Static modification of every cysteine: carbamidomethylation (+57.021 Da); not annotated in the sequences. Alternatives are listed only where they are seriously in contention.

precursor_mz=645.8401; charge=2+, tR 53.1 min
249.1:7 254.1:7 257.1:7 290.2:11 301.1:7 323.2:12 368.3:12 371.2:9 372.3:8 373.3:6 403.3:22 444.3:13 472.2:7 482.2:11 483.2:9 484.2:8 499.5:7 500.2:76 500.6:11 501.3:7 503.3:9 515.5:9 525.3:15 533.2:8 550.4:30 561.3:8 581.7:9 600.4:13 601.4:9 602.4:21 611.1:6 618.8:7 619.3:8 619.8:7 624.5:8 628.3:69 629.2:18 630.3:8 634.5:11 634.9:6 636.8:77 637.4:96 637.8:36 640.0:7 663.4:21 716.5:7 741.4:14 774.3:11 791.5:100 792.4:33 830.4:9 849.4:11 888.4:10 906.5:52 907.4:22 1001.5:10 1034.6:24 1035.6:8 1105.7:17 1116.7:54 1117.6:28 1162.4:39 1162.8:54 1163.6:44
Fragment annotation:
257.1  b3
290.2  y2
368.3  b4-NH3
403.3  y3
472.2  a5
482.2  b5-H2O
500.2  b5
533.2  y4-NH3
550.4  y4
628.3  b6
629.2  b6 M+1
636.8  parent-H2O²⁺
663.4  y5
741.4  b7
791.5  y6
792.4  y6 M+1
888.4  b8
906.5  y7
907.4  y7 M+1
1001.5  b9
1034.6  y8
1035.6  y8 M+1
1105.7  y9
1116.7  b10
1117.6  b10 M+1
1162.8  y10
1163.6  y10 M+1
Best hit: KGAQDQLFLDR
Match probability: 99%
Modified residues: none
Formula: C56H91N17O18
Theoretical neutral mass: 1289.6728 Da
Precursor error: -5.5 ppm
Intensity explained: 64%
Bonds covered: 10 of 10
From protein: Phospholipid scramblase (AB1Y20_012035, A0AB34IMB8)
Precursor neutral mass: 1289.666 Da
Stretches of unproven order: none

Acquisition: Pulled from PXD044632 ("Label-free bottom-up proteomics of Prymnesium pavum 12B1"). Species sampled: Prymnesium parvum. Sample conditions: strain: 12B1; material: lyophilized cell pellet; extract: tryptic peptides (urea/SDS lysate). The digestion used trypsin. MS2 spectra: CID, acquired on Orbitrap Fusion. MS2 resolution: low (0.5 m/z tolerance).